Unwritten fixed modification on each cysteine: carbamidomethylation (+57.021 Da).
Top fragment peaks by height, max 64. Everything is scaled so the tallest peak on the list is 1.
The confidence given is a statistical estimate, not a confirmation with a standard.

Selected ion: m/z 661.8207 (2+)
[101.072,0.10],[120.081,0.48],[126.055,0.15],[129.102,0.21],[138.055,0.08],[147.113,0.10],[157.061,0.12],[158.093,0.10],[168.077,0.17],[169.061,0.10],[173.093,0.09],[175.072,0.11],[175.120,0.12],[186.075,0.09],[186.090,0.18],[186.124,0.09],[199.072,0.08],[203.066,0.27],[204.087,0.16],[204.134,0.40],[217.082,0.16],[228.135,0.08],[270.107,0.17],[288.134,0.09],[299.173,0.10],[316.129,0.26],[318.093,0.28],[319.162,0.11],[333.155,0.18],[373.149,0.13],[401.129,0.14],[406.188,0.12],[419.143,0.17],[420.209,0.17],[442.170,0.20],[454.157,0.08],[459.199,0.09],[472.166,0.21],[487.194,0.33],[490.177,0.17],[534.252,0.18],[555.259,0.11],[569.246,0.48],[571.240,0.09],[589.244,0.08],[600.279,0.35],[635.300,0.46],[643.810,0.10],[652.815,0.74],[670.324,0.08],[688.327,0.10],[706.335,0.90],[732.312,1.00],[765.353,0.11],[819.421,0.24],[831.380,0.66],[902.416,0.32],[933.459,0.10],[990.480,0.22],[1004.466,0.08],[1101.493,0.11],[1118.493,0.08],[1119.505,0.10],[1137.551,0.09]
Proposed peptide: QGFGNIATNTDGK, 0.99
Error: +0.5 ppm | Bond coverage: 11 of 12 | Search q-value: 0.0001 | Precursor neutral mass: 1321.627 Da | Order not shown by the fragments: Q1-G2
Assignments: y1 (147.113) | y2 (204.134) | y3 (319.162) | y4 (420.209) | y5 (534.252) | y6 (635.300) | y7 (706.335) | y8 (819.421) | y9 (933.459) | y10 (990.480) | y11 (1137.551) | b2 (186.090) | b3 (333.155) | b11 (1119.505) | y1-H2O (129.102) | y2-H2O (186.124) | y7-H2O (688.327) | b2-H2O (168.077) | b2-NH3 (169.061) | b3-NH3 (316.129) | b4-NH3 (373.149) | b5-NH3 (487.194) | b6-NH3 (600.279) | b7-H2O (670.324) | b11-H2O (1101.493) | a1 (101.072) | a2 (158.093) | p-H2O(2+) (652.815) | internal AT (173.093) | internal TD-H2O (199.072) | internal TD (217.082) | internal NI (228.135) | internal NIA (299.173) | imm F (120.081)

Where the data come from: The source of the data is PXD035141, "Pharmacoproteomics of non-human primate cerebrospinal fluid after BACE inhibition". The sample derives from Macaca mulatta. Sample conditions: material: cerebrospinal fluid. Proteolysis was carried out with trypsin. Which instrument and fragmentation? Q Exactive and HCD.